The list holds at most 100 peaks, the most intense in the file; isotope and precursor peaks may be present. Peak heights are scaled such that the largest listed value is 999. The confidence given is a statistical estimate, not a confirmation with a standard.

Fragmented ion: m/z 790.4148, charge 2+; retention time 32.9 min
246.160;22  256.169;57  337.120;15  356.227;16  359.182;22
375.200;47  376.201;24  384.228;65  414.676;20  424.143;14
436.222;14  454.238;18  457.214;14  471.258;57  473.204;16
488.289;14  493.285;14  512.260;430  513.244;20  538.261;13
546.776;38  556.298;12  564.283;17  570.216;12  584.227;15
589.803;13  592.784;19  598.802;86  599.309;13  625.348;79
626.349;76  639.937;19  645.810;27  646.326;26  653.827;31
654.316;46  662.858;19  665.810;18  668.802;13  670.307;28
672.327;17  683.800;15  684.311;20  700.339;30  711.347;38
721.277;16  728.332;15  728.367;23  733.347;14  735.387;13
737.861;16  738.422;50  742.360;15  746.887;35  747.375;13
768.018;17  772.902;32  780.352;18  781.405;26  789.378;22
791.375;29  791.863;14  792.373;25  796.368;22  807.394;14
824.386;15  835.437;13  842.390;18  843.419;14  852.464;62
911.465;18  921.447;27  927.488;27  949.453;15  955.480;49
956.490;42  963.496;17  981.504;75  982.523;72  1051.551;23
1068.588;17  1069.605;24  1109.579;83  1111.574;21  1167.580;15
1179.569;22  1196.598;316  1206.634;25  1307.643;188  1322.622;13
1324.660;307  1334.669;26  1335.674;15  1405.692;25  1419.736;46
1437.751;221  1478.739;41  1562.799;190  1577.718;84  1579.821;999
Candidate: AALQSQENLIHEAR
Certainty: high
Molecular formula: C66H110N22O23
Calculated mass: 1578.8114 Da
Intensity explained: 72%
Protein's organism: Homo sapiens
Neutral mass: 1578.815 Da
Assignments:
1579.82,prec
512.26,y4
1196.60,y10
1324.66,y11
1437.75,y12
1307.64,y11-NH3
598.80,y10++
1109.58,y9
625.35,y5
981.50,y8
384.23,b4
852.46,y7
471.26,b5
256.17,b3
738.42,y6
955.48,b9
375.20,y3
1419.74,y12-H2O
654.32,y11-NH3++
956.49,b9 isotope
546.78,y9-NH3++
711.35,b7-NH3
653.83,y11-H2O++
927.49,a9
1334.67,b12
781.41,prec-H2O++
1405.69,b13
376.20,y3 isotope
1051.55,b10-NH3
728.37,b7
246.16,y2
1179.57,y10-NH3
842.39,b8
454.24,b5-NH3
963.50,y8-H2O
1068.59,b10
473.20,internal-QSQE
1335.67,b12 isotope
824.39,b8-H2O
835.44,y7-NH3
599.31,y10++ isotope
589.80,y10-H2O++

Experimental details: Sampled organism(s): Homo sapiens. Experimental condition: material: cerebral cortex; clinical group: Alzheimer disease; extract: sarkosyl-insoluble fraction. The peptides come from proteins digested with trypsin. The experiment used timsTOF Pro as its mass spectrometer.